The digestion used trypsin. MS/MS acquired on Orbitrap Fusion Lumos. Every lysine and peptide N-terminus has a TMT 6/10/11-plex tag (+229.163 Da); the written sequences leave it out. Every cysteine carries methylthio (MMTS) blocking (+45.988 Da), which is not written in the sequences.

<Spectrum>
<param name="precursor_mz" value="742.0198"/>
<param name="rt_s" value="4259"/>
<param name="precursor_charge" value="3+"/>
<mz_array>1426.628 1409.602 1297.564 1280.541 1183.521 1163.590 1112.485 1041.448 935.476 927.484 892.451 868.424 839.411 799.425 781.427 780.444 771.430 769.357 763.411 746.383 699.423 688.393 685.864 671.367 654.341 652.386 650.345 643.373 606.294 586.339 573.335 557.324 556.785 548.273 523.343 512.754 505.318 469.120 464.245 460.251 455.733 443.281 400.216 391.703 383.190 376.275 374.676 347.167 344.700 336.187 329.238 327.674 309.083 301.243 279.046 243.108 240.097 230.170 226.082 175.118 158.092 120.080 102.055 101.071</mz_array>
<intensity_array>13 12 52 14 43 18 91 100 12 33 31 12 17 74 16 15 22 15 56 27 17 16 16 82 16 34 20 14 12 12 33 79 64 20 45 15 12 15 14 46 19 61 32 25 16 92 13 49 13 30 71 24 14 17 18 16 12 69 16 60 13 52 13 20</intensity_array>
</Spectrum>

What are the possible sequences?
VNNNQQNAACEW[Trp->Kynurenin]LLGDR, very likely

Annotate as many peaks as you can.
imm(Q) (101.071), imm(E) (102.055), y1-NH3 (158.092), y1 (175.118), cleaved tag (230.170), internal NQ (243.108), internal CE (279.046), a1 (301.243), b1 (329.238), y3 (347.167), b2 (443.281), y4 (460.251), internal CEW[Trp->Kynurenin] (469.120), b3 (557.324), y5 (573.335), a4 (643.373), b4-NH3 (654.341), b4 (671.367), y6-NH3 (746.383), y6 (763.411), a5 (771.430), b5 (799.425), y7 (892.451), b6 (927.484), y8 (1041.448), y9 (1112.485), y10 (1183.521), y11-NH3 (1280.541), y11 (1297.564)

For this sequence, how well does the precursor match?
The theoretical m/z is 742.0194, which gives an error of +0.5 ppm.

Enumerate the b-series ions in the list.
b1, b2, b3, b4, b5 and b6.

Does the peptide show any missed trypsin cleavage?
No missed cleavages.

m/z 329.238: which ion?
m/z 329.238 represents b1, namely the first residue (V), charge 1+.